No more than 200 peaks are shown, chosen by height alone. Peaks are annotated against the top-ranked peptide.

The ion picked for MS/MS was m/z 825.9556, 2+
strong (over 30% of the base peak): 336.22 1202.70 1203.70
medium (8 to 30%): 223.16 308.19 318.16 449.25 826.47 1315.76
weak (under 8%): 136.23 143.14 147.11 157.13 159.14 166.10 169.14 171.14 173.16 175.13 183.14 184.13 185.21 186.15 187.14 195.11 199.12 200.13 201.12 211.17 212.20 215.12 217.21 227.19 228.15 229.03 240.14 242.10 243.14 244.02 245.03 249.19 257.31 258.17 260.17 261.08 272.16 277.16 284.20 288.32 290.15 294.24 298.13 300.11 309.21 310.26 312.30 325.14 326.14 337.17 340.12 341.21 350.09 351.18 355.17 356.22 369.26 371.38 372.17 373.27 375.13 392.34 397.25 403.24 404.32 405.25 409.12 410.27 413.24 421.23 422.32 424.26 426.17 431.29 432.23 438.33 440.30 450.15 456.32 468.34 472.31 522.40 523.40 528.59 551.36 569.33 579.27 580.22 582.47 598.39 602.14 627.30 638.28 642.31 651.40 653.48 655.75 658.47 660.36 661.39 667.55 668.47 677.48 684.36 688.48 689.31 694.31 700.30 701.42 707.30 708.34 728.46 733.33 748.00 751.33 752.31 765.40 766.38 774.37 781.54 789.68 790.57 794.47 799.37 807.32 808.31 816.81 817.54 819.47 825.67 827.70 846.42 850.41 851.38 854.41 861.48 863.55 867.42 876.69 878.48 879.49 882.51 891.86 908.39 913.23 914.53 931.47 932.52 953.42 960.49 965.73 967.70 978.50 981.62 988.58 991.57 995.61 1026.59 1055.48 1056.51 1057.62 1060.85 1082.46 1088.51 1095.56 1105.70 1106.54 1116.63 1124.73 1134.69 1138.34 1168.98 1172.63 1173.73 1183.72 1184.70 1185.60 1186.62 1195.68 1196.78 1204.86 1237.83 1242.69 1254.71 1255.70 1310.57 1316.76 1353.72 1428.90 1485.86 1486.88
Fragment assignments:
- y1, 175.13
- y3, 409.12
- y5, 579.27
- y7, 765.40
- y8, 878.48
- y9, 991.57
- y10, 1105.70
- y11, 1202.70
- y12, 1315.76
- b1, 166.10
- b2, 223.16
- b3, 336.22
- b4, 449.25
- y2-H2O, 228.15
- y11-H2O, 1184.70
- y11-NH3, 1185.60
- b3-H2O, 318.16
- b4-H2O, 431.29
- a3, 308.19
- a4, 421.23
- imm. Y, 136.23
- b4-H2O isotope, 432.23
- b4 isotope, 450.15
- y5 isotope, 580.22
- y8 isotope, 879.49
- y10 isotope, 1106.54
- y11-NH3 isotope, 1186.62
- y11 isotope, 1203.70
- y12 isotope, 1316.76
First choice: [Formyl]-HGLIPNLLGEGIYAR
Posterior probability: 90%
Close rivals: nothing close
Modified residues: formylation on the N-terminus; Precursor mass error: +4.7 ppm; Matched intensity: 54%; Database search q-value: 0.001; From protein: Glycogen debranching enzyme (AGL, P35573)

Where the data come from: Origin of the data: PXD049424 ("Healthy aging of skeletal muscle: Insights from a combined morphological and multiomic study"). The sample analysed here came from Homo sapiens. Sample details: material: skeletal muscle biopsy; clinical group: healthy (no neuromuscular disorder); extract: whole tissue protein lysate, tryptic digest. Digestion of the proteins employed trypsin. Spectra were recorded on Orbitrap Fusion Lumos using HCD fragmentation. Fragments were measured at unit resolution, so match them within 0.5 m/z.